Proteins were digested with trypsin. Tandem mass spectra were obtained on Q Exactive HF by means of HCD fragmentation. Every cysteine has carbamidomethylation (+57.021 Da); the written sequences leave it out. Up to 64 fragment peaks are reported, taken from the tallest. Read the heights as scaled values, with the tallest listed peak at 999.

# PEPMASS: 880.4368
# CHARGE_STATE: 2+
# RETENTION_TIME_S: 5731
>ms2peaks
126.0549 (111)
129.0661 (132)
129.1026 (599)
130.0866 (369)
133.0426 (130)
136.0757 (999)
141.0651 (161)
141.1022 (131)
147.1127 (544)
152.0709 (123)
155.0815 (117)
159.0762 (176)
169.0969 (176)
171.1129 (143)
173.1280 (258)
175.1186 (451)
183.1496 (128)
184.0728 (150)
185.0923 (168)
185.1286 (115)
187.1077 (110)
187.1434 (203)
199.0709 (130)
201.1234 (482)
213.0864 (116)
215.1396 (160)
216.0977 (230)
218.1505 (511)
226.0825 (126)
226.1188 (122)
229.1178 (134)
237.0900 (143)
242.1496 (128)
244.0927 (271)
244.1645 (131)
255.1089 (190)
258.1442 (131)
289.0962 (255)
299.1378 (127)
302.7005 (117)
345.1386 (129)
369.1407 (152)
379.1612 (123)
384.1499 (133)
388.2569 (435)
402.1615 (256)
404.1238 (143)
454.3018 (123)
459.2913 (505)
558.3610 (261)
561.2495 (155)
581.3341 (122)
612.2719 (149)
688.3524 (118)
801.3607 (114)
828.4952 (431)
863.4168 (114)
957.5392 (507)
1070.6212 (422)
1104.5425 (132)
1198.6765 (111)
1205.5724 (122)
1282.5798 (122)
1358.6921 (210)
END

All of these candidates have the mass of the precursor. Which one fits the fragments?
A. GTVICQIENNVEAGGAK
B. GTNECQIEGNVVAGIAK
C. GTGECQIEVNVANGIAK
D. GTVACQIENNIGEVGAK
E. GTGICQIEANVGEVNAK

B, which is GTNECQIEGNVVAGIAK.

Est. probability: 0.99
Peaks accounted for:
  129.0661 internal AG
  129.1026 y(1)-H2O
  130.0866 y(1)-NH3
  133.0426 imm(C(cam))
  141.0651 b(2)-H2O
  147.1127 y(1)
  159.0762 b(2)
  171.1129 internal VA
  185.1286 internal IA
  201.1234 y(2)-NH3
  216.0977 internal TN
  218.1505 y(2)
  226.0825 internal NE-H2O
  242.1496 internal QI
  244.0927 internal NE
  255.1089 b(3)-H2O
  289.0962 internal CQ
  345.1386 internal TNE
  384.1499 b(4)-H2O
  388.2569 y(4)
  402.1615 b(4)
  404.1238 internal NEC
  459.2913 y(5)
  558.3610 y(6)
  828.4952 y(9)
  957.5392 y(10)
  1070.6212 y(11)
  1198.6765 y(12)